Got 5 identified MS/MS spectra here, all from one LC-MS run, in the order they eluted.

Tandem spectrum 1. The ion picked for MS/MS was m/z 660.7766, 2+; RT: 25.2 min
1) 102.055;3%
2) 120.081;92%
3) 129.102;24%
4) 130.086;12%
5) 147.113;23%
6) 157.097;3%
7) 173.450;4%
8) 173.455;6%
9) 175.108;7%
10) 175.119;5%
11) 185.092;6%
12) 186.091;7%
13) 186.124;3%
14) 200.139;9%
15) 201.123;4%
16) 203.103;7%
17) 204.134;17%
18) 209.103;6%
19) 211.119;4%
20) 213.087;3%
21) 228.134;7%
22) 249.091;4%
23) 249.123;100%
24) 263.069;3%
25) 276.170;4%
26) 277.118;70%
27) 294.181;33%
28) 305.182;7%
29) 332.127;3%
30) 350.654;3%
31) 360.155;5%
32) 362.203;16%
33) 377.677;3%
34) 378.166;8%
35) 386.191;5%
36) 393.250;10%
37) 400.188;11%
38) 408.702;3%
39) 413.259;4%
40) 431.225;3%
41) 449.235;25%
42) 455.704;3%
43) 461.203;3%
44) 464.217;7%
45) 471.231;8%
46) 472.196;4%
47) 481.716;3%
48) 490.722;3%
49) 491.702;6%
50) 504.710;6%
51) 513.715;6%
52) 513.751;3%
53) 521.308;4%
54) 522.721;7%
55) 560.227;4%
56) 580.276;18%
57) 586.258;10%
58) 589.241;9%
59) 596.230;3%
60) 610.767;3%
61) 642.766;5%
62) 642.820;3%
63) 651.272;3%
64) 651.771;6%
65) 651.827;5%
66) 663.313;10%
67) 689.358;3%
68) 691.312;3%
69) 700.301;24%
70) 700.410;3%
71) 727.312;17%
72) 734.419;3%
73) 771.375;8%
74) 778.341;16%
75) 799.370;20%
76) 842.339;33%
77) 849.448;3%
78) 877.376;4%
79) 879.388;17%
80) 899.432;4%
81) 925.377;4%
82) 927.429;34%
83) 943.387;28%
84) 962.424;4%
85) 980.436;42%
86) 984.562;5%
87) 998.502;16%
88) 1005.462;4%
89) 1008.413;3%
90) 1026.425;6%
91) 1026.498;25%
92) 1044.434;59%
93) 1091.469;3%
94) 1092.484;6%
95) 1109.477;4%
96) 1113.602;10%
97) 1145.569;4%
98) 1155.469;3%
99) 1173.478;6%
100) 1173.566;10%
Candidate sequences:
- FETTDM[+15.9949]MSGTGK, 0.95
Fragment assignments:
- 147.11: y1
- 204.13: y2
- 305.18: y3
- 362.20: y4
- 449.24: y5
- 580.28: y6
- 727.31: y7
- 842.34: y8
- 943.39: y9
- 472.20: y9^2
- 1044.43: y10
- 522.72: y10^2
- 1173.48: y11
- 277.12: b2
- 378.17: b3
- 129.10: y1-H2O
- 130.09: y1-NH3
- 186.12: y2-H2O
- 431.23: y5-H2O
- 663.31: y7-CH4SO
- 778.34: y8-CH4SO
- 879.39: y9-CH4SO
- 925.38: y9-H2O
- 980.44: y10-CH4SO
- 1026.43: y10-H2O
- 490.72: y10-CH4SO^2
- 513.72: y10-H2O^2
- 1109.48: y11-CH4SO
- 1155.47: y11-H2O
- 360.16: b3-H2O
- 461.20: b4-H2O
- 249.12: a2
- 651.77: precursor-H2O^2
- 175.11: int(TT-CO)
- 185.09: int(TT-H2O)
- 203.10: int(TT)
- 263.07: int(DM[+15.9949])
- 102.06: immonium E
- 120.08: immonium F

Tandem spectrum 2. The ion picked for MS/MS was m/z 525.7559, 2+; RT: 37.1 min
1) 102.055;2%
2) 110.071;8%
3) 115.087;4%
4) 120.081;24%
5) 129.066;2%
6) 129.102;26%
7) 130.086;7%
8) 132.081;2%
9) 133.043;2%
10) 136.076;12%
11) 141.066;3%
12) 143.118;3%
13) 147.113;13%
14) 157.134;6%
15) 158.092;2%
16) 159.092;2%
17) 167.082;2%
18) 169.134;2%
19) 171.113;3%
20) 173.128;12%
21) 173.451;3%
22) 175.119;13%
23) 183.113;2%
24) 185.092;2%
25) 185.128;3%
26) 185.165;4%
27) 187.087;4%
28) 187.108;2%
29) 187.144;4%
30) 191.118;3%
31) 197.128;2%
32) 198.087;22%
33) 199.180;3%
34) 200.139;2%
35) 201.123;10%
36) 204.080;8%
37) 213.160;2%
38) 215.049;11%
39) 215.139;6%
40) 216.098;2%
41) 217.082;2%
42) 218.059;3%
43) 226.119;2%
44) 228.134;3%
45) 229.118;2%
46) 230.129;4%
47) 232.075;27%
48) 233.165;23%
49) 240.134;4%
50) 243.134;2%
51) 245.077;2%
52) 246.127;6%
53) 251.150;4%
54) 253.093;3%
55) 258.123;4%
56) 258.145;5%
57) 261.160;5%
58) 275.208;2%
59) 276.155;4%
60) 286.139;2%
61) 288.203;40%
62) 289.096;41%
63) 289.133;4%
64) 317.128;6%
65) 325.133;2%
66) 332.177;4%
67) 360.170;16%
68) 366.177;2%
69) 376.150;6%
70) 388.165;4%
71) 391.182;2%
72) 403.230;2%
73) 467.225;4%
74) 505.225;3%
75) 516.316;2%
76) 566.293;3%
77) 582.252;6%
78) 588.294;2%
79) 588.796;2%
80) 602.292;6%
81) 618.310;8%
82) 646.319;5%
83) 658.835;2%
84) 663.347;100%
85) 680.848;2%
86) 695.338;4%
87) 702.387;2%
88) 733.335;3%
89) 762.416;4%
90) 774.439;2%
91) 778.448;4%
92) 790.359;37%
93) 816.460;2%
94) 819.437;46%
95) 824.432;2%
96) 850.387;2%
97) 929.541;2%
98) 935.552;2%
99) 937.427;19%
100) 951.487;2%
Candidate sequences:
- AC[+57.0215]GVPYDLR, 0.99
Fragment assignments:
- 175.12: y1
- 288.20: y2
- 403.23: y3
- 566.29: y4
- 663.35: y5
- 332.18: y5^2
- 762.42: y6
- 819.44: y7
- 232.08: b2
- 289.10: b3
- 388.17: b4
- 158.09: y1-NH3
- 646.32: y5-NH3
- 204.08: a2
- 360.17: a4
- 169.13: int(VP-CO)
- 197.13: int(VP)
- 201.12: int(DL-CO)
- 218.06: int(C[+57.0215]G)
- 229.12: int(DL)
- 317.13: int(C[+57.0215]GV)
- 376.15: int(PYD)
- 133.04: immonium C(cam)
- 136.08: immonium Y
Apparently also in the isolation window: AWLHDQKIDYER [z=3] - b2 258.12, y3 467.23, y4 582.25, y5 695.34, y7 951.49

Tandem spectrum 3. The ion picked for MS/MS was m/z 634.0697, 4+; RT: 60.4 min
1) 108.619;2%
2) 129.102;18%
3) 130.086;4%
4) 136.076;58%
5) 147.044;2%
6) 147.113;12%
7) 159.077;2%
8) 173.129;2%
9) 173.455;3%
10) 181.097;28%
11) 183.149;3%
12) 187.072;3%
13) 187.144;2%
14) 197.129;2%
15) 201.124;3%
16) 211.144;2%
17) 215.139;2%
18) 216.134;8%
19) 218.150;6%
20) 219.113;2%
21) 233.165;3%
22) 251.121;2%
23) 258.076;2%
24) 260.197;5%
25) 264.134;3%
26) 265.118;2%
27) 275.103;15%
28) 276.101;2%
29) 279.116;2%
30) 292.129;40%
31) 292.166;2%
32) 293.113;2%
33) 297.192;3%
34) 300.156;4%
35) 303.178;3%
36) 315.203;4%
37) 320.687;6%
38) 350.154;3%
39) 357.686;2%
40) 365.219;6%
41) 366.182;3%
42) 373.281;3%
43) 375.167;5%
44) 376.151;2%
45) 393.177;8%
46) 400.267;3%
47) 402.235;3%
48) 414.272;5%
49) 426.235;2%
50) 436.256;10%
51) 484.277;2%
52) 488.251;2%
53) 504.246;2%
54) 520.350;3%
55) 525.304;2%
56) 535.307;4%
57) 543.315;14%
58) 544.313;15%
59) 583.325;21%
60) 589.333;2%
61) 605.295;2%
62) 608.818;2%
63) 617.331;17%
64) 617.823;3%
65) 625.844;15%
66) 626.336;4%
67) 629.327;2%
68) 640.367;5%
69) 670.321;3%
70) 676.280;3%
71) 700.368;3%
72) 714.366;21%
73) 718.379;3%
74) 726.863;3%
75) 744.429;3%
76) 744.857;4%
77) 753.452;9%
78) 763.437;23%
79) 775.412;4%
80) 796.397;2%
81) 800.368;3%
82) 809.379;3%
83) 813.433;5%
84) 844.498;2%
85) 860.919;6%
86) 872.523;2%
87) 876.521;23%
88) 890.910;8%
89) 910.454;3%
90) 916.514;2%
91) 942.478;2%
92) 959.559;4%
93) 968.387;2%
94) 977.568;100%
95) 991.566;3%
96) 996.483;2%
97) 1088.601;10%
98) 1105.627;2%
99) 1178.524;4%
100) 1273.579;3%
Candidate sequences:
- SKVVEPLYESKSDEEVMFAFAK, 0.99
Fragment assignments:
- 147.11: y1
- 218.15: y2
- 365.22: y3
- 436.26: y4
- 583.33: y5
- 292.17: y5^2
- 714.37: y6
- 357.69: y6^2
- 813.43: y7
- 942.48: y8
- 1273.58: y11
- 744.86: y13^2
- 809.38: y14^2
- 890.91: y15^2
- 216.13: b2
- 315.20: b3
- 414.27: b4
- 543.32: b5
- 640.37: b6
- 320.69: b6^2
- 753.45: b7
- 916.51: b8
- 488.25: b13^3
- 796.40: b14^2
- 860.92: b15^2
- 910.45: b16^2
- 129.10: y1-H2O
- 130.09: y1-NH3
- 201.12: y2-NH3
- 800.37: y14-H2O^2
- 297.19: b3-H2O
- 525.30: b5-H2O
- 350.15: int(MFA)
- 366.18: int(FAF)
- 718.38: int(PLYESK)
- 136.08: immonium Y
Apparently also in the isolation window: YQTIENFLIK [z=2] - y2 260.20, b2 292.13, y3 373.28, b3 393.18, y4 520.35, y6 763.44, y7 876.52, y8 977.57, y9 1105.63

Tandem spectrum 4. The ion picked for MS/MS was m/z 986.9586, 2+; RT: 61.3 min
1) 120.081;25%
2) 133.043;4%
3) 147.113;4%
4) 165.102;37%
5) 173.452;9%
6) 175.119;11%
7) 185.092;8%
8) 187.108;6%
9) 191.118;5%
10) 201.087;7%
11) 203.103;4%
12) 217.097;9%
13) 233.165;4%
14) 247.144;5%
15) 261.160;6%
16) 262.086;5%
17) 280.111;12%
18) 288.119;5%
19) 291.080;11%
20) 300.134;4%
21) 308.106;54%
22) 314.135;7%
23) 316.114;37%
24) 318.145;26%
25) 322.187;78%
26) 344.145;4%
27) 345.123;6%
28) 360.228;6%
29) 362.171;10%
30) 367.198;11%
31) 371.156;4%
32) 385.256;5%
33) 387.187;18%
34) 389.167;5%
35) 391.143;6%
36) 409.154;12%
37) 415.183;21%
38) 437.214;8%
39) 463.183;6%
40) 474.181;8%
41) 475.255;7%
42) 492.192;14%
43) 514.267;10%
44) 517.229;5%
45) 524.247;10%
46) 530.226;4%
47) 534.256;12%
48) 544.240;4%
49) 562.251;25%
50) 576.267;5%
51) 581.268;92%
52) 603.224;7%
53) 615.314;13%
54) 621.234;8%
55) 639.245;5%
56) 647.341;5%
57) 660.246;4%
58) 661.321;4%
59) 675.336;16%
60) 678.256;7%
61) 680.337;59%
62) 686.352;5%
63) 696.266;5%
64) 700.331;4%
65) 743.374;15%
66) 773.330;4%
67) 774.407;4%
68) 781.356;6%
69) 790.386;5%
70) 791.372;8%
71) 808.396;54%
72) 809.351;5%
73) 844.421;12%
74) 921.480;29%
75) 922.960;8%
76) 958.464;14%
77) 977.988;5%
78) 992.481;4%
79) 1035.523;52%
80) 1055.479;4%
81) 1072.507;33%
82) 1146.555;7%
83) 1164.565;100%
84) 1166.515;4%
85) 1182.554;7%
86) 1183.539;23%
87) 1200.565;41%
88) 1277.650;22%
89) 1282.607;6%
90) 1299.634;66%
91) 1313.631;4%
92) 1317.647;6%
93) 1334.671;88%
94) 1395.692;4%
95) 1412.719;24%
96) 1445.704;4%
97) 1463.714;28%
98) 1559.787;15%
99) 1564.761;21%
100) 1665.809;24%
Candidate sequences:
- FC[+57.0215]TTEGIENLQVGSDFR, 0.99
Fragment assignments:
- 175.12: y1
- 322.19: y2
- 437.21: y3
- 524.25: y4
- 581.27: y5
- 680.34: y6
- 808.40: y7
- 921.48: y8
- 1035.52: y9
- 1164.57: y10
- 1277.65: y11
- 1334.67: y12
- 1463.71: y13
- 1564.76: y14
- 1665.81: y15
- 308.11: b2
- 409.15: b3
- 639.25: b5
- 696.27: b6
- 809.35: b7
- 790.39: y7-H2O
- 791.37: y7-NH3
- 1146.56: y10-H2O
- 1317.65: y12-NH3
- 1445.70: y13-H2O
- 391.14: b3-H2O
- 492.19: b4-H2O
- 621.23: b5-H2O
- 678.26: b6-H2O
- 280.11: a2
- 781.36: a7
- 185.09: int(TT-H2O)
- 203.10: int(TT)
- 262.09: int(C[+57.0215]T)
- 288.12: int(TEG)
- 389.17: int(TTEG)
- 120.08: immonium F
- 133.04: immonium C(cam)
Apparently also in the isolation window: AEDVFIVQNNTGATFGYK [z=2] - y1 147.11, b2 201.09, b3 316.11, y3 367.20, b4 415.18, y4 514.27, b5 562.25, y5 615.31, b6 675.34, y6 686.35, y7 743.37, b7 774.41, y8 844.42, y9 958.46, y10 1072.51, y11 1200.57, y12 1299.63, y13 1412.72, y14 1559.79

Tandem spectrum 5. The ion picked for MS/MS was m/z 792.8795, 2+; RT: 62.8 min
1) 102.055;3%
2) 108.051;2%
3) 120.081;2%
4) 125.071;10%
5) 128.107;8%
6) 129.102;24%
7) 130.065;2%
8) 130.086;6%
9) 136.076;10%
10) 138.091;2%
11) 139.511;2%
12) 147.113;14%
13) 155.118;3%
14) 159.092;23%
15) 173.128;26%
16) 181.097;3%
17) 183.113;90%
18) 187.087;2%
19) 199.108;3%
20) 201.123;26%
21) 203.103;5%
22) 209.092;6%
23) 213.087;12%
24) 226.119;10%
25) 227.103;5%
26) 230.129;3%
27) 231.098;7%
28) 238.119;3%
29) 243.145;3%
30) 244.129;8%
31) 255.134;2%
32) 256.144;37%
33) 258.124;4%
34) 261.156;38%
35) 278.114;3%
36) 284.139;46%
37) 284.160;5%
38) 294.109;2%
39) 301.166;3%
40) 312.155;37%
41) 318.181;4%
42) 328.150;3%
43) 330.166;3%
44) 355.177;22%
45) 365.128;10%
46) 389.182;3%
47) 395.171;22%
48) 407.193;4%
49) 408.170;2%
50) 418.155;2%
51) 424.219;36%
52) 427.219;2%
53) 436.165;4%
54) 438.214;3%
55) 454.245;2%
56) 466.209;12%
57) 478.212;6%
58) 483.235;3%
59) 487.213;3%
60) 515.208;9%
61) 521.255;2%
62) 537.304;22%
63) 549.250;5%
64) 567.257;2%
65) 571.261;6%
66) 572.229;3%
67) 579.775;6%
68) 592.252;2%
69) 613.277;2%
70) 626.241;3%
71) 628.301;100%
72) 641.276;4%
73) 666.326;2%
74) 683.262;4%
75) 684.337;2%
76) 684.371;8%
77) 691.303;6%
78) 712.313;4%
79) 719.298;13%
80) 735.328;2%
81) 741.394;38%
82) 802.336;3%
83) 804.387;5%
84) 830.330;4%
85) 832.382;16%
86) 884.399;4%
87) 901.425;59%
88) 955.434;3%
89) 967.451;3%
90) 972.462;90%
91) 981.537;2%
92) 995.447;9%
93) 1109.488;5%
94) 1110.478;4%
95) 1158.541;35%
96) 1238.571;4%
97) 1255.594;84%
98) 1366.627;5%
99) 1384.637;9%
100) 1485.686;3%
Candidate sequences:
- VTEPWAC[+57.0215]GFLYNK, 0.99
Fragment assignments:
- 147.11: y1
- 261.16: y2
- 424.22: y3
- 537.30: y4
- 684.37: y5
- 741.39: y6
- 901.43: y7
- 972.46: y8
- 1158.54: y9
- 579.78: y9^2
- 1255.59: y10
- 628.30: y10^2
- 1384.64: y11
- 1485.69: y12
- 201.12: b2
- 330.17: b3
- 427.22: b4
- 684.34: b6
- 129.10: y1-H2O
- 130.09: y1-NH3
- 243.15: y2-H2O
- 244.13: y2-NH3
- 407.19: y3-NH3
- 884.40: y7-NH3
- 955.43: y8-NH3
- 571.26: y9-NH3^2
- 1238.57: y10-NH3
- 1366.63: y11-H2O
- 183.11: b2-H2O
- 312.16: b3-H2O
- 666.33: b6-H2O
- 173.13: a2
- 199.11: int(EP-CO)
- 203.10: int(TE-CO)
- 209.09: int(EP-H2O)
- 213.09: int(TE-H2O)
- 227.10: int(EP)
- 230.13: int(WA-CO)
- 231.10: int(TE)
- 256.14: int(PW-CO)
- 258.12: int(WA)
- 278.11: int(YN)
- 284.14: int(PW)
- 318.18: int(GFL)
- 328.15: int(TEP)
- 355.18: int(PWA)
- 365.13: int(C[+57.0215]GF)
- 418.16: int(WAC[+57.0215])
- 436.17: int(AC[+57.0215]GF)
- 478.21: int(C[+57.0215]GFL)
- 515.21: int(PWAC[+57.0215])
- 572.23: int(PWAC[+57.0215]G)
- 719.30: int(PWAC[+57.0215]GF)
- 102.06: immonium E
- 120.08: immonium F
- 136.08: immonium Y
- 159.09: immonium W

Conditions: The study's record names Sulfurospirillum multivorans and Sulfurospirillum cavolei NBRC 109482. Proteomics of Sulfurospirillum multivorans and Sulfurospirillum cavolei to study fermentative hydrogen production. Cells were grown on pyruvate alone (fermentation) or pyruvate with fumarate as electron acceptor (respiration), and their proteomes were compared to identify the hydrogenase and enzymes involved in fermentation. Conditions of this sample: material: cells; extract: crude extract, short SDS gel cleanup. Protein cleavage by trypsin. MS/MS on Orbitrap Fusion, fragmentation by HCD.